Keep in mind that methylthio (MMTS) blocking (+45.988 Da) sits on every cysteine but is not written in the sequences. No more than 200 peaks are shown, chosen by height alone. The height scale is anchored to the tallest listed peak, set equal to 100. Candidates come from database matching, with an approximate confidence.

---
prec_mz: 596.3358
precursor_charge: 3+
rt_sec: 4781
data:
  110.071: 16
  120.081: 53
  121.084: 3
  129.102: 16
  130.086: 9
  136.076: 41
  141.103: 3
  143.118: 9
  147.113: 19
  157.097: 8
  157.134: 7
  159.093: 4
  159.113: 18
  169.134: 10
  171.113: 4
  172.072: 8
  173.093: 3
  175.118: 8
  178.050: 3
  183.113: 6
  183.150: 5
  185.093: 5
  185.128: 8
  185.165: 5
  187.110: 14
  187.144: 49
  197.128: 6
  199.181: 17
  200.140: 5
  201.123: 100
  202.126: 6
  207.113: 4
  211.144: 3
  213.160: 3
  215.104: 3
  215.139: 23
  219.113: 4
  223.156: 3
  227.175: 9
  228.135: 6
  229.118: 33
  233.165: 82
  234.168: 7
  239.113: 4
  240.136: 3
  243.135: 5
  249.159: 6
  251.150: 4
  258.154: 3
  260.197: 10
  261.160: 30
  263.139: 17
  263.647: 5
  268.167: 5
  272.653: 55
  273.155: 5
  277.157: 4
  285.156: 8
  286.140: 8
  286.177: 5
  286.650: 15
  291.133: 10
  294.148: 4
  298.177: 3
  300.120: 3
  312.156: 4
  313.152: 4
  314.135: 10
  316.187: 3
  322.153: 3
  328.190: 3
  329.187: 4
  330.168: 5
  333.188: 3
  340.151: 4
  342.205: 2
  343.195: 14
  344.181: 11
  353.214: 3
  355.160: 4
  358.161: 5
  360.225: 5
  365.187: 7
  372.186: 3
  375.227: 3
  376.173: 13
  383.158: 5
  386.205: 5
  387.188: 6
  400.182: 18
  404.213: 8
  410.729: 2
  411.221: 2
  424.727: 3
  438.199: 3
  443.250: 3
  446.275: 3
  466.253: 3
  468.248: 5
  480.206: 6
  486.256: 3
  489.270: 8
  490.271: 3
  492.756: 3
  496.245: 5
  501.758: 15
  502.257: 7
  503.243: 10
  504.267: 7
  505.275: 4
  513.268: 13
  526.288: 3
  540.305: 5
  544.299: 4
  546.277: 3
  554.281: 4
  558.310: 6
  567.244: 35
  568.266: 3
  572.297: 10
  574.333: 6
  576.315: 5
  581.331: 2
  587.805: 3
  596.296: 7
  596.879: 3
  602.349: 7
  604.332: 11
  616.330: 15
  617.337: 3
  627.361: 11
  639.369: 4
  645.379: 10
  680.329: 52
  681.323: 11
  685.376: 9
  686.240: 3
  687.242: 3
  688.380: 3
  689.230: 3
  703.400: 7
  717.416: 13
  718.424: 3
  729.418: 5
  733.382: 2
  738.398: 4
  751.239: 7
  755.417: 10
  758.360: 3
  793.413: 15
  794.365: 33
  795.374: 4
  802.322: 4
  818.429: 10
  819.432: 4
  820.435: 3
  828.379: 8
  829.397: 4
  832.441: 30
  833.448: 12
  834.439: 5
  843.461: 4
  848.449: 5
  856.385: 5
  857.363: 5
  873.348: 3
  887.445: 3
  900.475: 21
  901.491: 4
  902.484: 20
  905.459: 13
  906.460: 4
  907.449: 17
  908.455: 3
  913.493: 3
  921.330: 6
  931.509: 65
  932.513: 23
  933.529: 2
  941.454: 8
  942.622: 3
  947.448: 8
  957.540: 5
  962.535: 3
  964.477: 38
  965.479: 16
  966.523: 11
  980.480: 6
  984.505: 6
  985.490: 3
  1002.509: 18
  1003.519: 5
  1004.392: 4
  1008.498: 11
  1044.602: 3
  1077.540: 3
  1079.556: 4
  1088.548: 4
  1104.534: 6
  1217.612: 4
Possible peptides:
1. TITLKVEPSDTIENVK: 90%
PTMs: none
Chemical formula: C78H135N19O28
Precursor mass error: +7.4 ppm
Intensity explained: 14%
Bonds covered: 11 of 15
Protein match: Ubiquitin-ribosomal protein eS31 fusion protein (rCG_63019, A6ITS8)
Residues: 12-27
Species: Rattus norvegicus
Observed mass: 1785.986 Da
Fragment matches:
  129.10 y1-H2O
  130.09 y1-NH3
  147.11 y1
  187.14 a2
  197.13 b2-H2O
  215.14 b2
  298.18 b3-H2O
  316.19 b3
  343.20 y3-NH3
  360.23 y3
  489.27 y4
  490.27 y4 isotope
  492.76 y9-H2O 2+
  501.76 y9 2+
  502.26 y9 2+ isotope
  602.35 y5
  703.40 y6
  818.43 y7
  819.43 y7 isotope
  820.44 y7 2nd isotope
  843.46 y15 2+
  887.45 y8-H2O
  905.46 y8
  906.46 y8 isotope
  984.51 y9-H2O
  985.49 y9-NH3
  1002.51 y9
  1003.52 y9 isotope
Probably mixed in: DIGNIISDAM[+15.9949]K (2+, m/z 596.80): b2 229.12, b3 286.14, y2 294.15, y3 365.19, b4 400.18, b5 513.27, y5 567.24, y6 680.33, y7 793.41, y9 964.48

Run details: Source organism: Rattus norvegicus. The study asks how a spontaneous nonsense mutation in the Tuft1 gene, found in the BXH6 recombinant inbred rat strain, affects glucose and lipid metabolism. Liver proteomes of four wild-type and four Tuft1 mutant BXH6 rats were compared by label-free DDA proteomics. Sample conditions: strain: BXH6 recombinant inbred; material: liver; genotype: wild type. Protein digestion was performed with trypsin. Spectra from Orbitrap Exploris 480, fragmentation method HCD.